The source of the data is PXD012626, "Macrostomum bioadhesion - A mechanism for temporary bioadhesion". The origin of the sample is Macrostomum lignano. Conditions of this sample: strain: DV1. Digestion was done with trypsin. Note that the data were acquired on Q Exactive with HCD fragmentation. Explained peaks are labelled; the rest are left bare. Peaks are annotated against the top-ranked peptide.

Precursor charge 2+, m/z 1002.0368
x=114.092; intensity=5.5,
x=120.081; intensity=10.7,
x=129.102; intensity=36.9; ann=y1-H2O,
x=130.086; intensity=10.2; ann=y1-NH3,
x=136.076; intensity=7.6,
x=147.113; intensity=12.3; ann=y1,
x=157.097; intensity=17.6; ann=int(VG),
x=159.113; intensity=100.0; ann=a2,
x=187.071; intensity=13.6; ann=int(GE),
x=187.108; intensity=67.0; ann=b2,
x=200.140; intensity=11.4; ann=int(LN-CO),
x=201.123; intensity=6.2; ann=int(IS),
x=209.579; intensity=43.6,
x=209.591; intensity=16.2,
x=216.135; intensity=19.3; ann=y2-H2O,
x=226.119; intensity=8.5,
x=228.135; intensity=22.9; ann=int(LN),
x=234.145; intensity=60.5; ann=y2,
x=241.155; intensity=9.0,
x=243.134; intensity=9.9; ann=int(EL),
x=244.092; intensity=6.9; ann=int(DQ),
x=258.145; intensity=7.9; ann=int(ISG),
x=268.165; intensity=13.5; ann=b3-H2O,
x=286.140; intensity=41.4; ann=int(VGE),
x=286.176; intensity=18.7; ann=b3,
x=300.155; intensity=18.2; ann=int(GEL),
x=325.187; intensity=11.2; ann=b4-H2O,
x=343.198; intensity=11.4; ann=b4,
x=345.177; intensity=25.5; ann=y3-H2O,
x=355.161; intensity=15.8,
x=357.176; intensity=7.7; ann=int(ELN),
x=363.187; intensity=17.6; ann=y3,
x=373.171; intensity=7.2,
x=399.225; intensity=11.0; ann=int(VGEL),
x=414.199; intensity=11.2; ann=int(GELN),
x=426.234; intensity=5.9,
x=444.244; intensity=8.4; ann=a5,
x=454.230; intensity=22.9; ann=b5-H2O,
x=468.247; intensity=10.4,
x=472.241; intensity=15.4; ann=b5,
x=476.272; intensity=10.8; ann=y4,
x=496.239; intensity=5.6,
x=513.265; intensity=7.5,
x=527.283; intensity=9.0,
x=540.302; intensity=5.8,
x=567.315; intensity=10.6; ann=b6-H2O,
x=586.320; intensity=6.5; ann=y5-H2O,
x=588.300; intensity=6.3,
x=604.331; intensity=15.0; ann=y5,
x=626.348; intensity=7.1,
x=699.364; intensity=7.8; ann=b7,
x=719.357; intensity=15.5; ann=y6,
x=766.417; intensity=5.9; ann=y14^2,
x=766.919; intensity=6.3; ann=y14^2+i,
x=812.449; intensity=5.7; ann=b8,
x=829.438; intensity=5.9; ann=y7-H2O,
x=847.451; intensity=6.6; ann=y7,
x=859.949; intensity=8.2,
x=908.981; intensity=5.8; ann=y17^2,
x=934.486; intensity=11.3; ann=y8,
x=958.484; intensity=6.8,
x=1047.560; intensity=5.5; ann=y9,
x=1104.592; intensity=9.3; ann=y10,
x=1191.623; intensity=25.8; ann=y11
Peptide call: SVVGELNISGLSKDQLESK (secure)
Calculated mass: 2002.0582 Da
Intensity explained: 80%
Bonds covered: 16 of 18
Measured neutral mass: 2002.059 Da
Order taken from the database: S1-V2, L6-N7